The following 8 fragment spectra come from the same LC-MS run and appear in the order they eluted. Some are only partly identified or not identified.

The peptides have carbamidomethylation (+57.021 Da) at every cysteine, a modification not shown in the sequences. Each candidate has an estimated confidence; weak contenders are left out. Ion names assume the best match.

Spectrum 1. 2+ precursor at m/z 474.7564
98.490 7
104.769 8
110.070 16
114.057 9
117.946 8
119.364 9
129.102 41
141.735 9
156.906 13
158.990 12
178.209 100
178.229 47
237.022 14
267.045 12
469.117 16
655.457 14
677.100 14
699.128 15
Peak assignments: none
Match: unknown

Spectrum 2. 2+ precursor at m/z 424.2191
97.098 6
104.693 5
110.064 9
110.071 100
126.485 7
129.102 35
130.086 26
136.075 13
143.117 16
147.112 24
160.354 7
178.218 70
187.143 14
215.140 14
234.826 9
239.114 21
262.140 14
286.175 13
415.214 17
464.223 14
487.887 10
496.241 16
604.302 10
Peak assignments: {"imm. H": 110.071, "y1-H2O": 129.102, "y1-NH3": 130.086, "imm. Y": 136.075, "y1": 147.112, "int TL-CO": 187.143, "int TL": 215.140, "b2": 239.114, "y2": 262.140, "int TLA": 286.175, "parent-H2O++": 415.214, "y4": 496.241}
Match: HTLAYDK [likely, 75%]

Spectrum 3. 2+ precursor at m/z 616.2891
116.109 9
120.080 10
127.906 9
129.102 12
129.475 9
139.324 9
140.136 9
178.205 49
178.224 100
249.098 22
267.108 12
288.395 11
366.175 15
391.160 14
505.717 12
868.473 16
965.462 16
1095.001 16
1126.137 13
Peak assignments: {"imm. F": 120.080, "y1-H2O": 129.102, "b2-H2O": 249.098, "b2": 267.108, "b3": 366.175, "int DQF": 391.160, "y9": 965.462}
Match: EHVGTDQFGNK [possible, 60%]

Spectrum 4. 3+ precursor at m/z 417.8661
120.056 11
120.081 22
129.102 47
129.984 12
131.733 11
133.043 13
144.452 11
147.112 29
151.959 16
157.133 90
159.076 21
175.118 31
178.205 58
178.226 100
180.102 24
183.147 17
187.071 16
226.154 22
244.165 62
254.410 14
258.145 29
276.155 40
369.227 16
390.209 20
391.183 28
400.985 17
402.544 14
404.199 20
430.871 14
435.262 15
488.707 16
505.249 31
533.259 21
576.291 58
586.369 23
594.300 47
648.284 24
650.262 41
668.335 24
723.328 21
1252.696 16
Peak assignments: {"imm. F": 120.081, "y1-H2O": 129.102, "y1": 147.112, "y2-H2O": 258.145, "y2": 276.155, "b3": 390.209, "y3": 391.183, "b4": 505.249, "y5": 533.259, "y6": 648.284}
Match: NKFDVDAADEK [probable, 95%]
Calculated mass: 1250.5779 Da
Source protein: 5'-3' exoribonuclease 2 (XRN2, Q9H0D6)
Organism: Homo sapiens

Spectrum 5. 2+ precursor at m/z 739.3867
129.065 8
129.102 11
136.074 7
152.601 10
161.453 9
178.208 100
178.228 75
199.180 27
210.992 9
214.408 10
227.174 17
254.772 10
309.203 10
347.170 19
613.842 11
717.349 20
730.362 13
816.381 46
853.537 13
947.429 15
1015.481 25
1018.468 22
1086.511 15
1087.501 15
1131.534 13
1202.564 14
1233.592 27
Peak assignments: none
Match: not identified

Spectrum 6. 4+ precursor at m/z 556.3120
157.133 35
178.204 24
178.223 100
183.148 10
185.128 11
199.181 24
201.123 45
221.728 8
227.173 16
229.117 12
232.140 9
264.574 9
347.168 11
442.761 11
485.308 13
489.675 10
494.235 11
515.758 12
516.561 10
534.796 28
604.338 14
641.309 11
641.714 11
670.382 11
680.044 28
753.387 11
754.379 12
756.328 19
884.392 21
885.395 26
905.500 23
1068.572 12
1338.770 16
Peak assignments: {"a2": 157.133, "b2": 185.128, "y4": 485.308, "y18+++": 680.044, "y16++": 905.500, "y12": 1338.770}
Match: ALDIDLDKPLADSEKLPIQK [possible, 60%]

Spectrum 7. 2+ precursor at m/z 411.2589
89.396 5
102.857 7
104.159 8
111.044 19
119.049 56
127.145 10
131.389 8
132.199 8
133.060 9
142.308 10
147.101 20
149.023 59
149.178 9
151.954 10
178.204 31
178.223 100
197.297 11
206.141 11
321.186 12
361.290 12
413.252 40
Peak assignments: none
Match: not identified

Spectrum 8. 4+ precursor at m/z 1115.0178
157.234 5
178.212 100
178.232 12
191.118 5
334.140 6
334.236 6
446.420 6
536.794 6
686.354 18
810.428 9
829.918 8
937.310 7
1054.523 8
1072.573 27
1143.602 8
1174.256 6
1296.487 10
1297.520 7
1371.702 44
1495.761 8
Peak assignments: none
Match: unknown

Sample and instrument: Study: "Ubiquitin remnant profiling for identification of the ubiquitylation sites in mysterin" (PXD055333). The biological material was derived from Homo sapiens. Recorded for this sample: strain: HEK293T; material: cells; genotype: mysterin RING finger and ATPase mutant (H4014N/K2426A/K2775A) overexpression; extract: K-ε-GG ubiquitin remnant peptide enrichment. Protein digestion was performed with trypsin. Acquisition: HCD on Orbitrap Fusion Lumos.